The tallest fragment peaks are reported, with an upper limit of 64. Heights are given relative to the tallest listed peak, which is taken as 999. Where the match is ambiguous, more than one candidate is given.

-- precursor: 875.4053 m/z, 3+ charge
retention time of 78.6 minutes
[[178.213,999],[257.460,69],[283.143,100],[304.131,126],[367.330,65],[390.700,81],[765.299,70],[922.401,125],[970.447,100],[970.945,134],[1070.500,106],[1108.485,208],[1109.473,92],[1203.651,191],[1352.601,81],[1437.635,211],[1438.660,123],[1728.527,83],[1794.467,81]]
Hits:
#1 SSFYSLTSSNISK[GG]WELDDSSEK, 60%
Precursor neutral mass: 2623.194 Da
Fragment matches:
- 1437.635: y11
- 1108.485: y9
- 970.945: y16^2+i
- 304.131: b3-H2O
- 922.401: y8
- 1070.500: y18^2
- 970.447: y16^2

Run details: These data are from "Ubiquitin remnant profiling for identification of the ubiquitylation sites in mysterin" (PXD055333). organism=Homo sapiens. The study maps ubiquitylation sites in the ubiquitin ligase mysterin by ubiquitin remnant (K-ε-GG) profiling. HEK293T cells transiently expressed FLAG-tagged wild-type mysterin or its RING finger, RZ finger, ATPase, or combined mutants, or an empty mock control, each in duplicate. Conditions of this sample: strain: HEK293T; material: cells; genotype: mysterin wild type overexpression; extract: K-ε-GG ubiquitin remnant peptide enrichment. Protease used: trypsin. MS2 spectra: HCD, acquired on Orbitrap Fusion Lumos.